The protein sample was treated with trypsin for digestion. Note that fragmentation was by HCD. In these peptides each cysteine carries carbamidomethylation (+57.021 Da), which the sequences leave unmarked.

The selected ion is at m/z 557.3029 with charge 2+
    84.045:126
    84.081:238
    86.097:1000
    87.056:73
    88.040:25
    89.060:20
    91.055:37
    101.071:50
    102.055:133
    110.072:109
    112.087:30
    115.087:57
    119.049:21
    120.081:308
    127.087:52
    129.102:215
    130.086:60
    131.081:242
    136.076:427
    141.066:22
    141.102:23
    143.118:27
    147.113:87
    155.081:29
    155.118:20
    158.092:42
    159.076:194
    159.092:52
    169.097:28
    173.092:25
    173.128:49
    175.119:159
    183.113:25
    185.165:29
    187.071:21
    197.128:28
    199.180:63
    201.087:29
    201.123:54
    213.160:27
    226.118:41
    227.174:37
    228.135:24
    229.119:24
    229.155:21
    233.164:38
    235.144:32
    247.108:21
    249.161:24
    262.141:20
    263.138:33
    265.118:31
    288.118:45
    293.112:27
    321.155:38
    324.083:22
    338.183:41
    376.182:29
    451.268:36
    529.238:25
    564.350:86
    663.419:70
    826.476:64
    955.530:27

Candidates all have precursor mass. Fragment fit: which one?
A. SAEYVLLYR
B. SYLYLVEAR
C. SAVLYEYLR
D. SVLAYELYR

Choice A (SAEYVLLYR).

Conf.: 0.99
What each peak is: 84.045 -> imm E-H2O, 86.097 -> imm L/I, 102.055 -> imm E, 112.087 -> imm R-NH3, 131.081 -> a2, 136.076 -> imm Y, 141.066 -> b2-H2O, 158.092 -> y1-NH3, 159.076 -> b2, 173.092 -> int AE-CO, 175.119 -> y1, 185.165 -> int VL-CO, 199.180 -> int LL-CO, 201.087 -> int AE, 213.160 -> int VL, 227.174 -> int LL, 235.144 -> int YV-CO, 263.138 -> int YV, 265.118 -> int EY-CO, 288.118 -> b3, 293.112 -> int EY, 321.155 -> y2-NH3, 338.183 -> y2, 451.268 -> y3, 564.350 -> y4, 663.419 -> y5, 826.476 -> y6, 955.530 -> y7